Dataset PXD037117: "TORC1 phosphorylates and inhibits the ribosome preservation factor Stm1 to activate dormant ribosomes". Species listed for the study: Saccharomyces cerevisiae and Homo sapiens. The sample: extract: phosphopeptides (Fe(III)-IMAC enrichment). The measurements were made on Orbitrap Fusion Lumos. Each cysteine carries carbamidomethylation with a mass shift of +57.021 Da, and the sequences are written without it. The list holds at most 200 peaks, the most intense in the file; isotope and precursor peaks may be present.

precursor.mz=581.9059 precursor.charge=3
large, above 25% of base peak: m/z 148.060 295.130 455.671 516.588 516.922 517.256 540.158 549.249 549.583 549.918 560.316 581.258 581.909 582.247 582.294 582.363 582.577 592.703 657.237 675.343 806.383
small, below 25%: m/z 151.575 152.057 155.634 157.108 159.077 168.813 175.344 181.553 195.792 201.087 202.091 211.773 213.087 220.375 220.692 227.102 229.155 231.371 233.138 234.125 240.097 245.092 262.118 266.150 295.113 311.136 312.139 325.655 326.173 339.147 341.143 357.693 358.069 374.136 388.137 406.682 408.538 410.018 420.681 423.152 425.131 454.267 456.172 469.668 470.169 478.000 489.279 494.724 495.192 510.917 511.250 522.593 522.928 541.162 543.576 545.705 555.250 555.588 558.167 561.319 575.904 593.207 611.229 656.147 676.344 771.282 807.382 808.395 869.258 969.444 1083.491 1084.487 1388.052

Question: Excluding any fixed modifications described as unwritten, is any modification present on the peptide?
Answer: Yes, this peptide has phosphorylation on S3 and phosphorylation on T4.

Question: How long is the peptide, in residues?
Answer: It contains 13 residues.

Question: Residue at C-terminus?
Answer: R (arginine).

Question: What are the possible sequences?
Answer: RRS[Phospho]T[Phospho]NYMDALNSR
Reliability: near certain

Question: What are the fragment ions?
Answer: b2++ 157.108, b5-H3PO4++ 339.147, b5++ 388.137, b6-H3PO4++ 420.681, b6++ 469.668, b6++ 13C 470.169, y4 489.279, parent-H3PO4+++ 549.249, parent-H3PO4+++ 13C 549.583, parent-H3PO4+++ 13C2 549.918, y5 560.316, y5 13C 561.319, parent-H2O+++ 575.904, parent+++ 581.909, parent+++ 13C 582.247, parent+++ 13C2 582.577, b8++ 592.703, b8++ 13C 593.207, y6 675.343, y6 13C 676.344, y7 806.383, y7 13C 807.382, y7 13C2 808.395, y8 969.444, y9 1083.491, y9 13C 1084.487

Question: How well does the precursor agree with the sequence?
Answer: Compared with the calculated m/z (581.9060), the error amounts to -0.1 ppm.